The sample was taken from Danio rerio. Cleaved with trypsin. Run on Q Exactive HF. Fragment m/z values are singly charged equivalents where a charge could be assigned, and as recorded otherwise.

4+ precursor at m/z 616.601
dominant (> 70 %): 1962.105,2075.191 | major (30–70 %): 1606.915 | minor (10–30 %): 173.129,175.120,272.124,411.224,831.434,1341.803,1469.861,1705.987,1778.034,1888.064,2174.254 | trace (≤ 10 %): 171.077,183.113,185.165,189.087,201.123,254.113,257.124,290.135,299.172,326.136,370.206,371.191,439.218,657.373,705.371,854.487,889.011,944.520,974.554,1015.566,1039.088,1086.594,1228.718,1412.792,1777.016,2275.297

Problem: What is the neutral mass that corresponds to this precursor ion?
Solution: The m/z less the proton mass (1.00728), all multiplied by 4, is 2462.375 Da.

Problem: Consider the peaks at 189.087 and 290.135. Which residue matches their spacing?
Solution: The observed gap, 101.048, agrees with the residue mass of threonine (T), 101.048.

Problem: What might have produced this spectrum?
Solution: TSTVIGQAVHQLLLIQAFRPDR - confident, 99%

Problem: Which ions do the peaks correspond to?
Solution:
ion	m/z
b2-18	171.077
internal TV-28	173.129
y1	175.120
internal TV-18	183.113
b2	189.087
internal TV	201.123
internal GQA	257.124
b3-18	272.124
b3	290.135
internal IGQ	299.172
internal IGQA	370.206
b4-18	371.191
y15^2	889.011
y10	1228.718
y11	1341.803
y12	1469.861
y13	1606.915
y14	1705.987
y15	1777.016
y16-17	1888.064
y17	1962.105
y18	2075.191
b20	2174.254
y20	2275.297

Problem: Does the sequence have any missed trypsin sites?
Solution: No missed cleavages.